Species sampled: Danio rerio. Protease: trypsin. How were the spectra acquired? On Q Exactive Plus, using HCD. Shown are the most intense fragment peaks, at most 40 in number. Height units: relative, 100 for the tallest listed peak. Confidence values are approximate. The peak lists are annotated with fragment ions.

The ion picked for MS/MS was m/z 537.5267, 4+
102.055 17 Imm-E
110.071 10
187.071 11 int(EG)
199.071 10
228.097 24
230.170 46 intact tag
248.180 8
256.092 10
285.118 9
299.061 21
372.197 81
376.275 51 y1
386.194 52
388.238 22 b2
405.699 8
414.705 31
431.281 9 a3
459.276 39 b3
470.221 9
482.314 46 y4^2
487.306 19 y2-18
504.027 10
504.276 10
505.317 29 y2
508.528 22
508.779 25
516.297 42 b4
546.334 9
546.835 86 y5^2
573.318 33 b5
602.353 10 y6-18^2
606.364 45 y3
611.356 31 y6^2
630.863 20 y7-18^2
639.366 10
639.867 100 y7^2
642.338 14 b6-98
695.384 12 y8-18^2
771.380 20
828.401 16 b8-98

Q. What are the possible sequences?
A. (tmt)-ASAGGS(ph)EGEEK(tmt)TEK(tmt)
Match confidence: near certain
Other possibilities: n/a

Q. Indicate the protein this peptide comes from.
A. Serrate RNA effector molecule homolog (srrt, Q66I22), residues 330 to 343.

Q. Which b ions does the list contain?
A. b2, b3, b4 and b5.

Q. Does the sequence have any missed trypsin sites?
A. It contains 1, located after K11.

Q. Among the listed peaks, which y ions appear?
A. y1, y2, y3, y4, y5, y6 and y7.